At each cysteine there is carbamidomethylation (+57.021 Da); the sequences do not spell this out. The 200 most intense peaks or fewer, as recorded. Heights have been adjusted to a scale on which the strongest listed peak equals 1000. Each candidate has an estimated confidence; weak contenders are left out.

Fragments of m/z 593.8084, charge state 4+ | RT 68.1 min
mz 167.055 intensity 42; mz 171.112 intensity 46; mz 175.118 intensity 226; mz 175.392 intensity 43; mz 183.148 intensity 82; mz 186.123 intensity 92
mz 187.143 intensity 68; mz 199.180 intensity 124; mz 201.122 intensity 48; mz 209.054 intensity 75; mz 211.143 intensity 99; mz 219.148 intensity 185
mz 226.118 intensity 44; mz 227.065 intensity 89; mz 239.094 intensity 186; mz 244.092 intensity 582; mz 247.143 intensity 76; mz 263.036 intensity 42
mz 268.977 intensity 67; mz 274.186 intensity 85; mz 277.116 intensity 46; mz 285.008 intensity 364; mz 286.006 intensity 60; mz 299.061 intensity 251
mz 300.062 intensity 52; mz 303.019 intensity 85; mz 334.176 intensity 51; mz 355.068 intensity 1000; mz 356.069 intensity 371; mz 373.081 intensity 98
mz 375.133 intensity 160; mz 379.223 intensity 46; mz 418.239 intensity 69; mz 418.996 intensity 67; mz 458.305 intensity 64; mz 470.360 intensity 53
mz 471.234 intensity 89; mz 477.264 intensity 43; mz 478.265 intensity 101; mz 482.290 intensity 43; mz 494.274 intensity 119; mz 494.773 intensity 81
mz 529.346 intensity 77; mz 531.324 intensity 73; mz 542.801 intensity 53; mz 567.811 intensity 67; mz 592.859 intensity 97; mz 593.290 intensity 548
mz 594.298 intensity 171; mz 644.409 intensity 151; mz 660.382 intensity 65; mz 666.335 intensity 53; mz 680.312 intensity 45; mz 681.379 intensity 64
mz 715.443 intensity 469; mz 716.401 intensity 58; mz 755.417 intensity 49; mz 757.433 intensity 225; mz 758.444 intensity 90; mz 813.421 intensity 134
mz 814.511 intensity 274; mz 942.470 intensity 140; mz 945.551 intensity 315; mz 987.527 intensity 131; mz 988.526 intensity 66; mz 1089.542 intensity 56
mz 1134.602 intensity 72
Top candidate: IHRPDGTPLPLEECPMAIGLR
Confidence in the match: 90%
Modified residues: only the fixed ones
Theoretical neutral mass: 2371.2141 Da
Precursor error: -4.0 ppm
Share of listed intensity explained: 13%
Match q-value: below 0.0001
Precursor neutral mass: 2371.204 Da
Fragment assignments: y1 175.118 | b6^3 226.118 | y7^2 379.223 | y4 458.305 | b9^2 494.274 | b9^2 M+1 494.773 | y5 529.346 | b10^2 542.801 | y6 660.382 | y7 757.433 | b9 987.527 | b9 M+1 988.526

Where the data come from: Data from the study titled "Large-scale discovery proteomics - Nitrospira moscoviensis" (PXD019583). The sample was prepared from Nitrospira moscoviensis. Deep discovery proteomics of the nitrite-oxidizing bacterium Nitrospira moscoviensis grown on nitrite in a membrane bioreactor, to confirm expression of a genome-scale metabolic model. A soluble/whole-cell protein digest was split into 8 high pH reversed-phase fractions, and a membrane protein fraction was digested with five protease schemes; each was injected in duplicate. The sample: run type: fraction series; strain: M-1; genome: NZ_CP011801.1; material: cells; medium: NOB mineral salts medium with nitrite; setting: membrane bioreactor, steady state; extract: soluble protein fraction, high pH reversed-phase fractionated; fraction: high pH fraction 6. Enzyme used for proteolysis: trypsin. The data come from Q Exactive.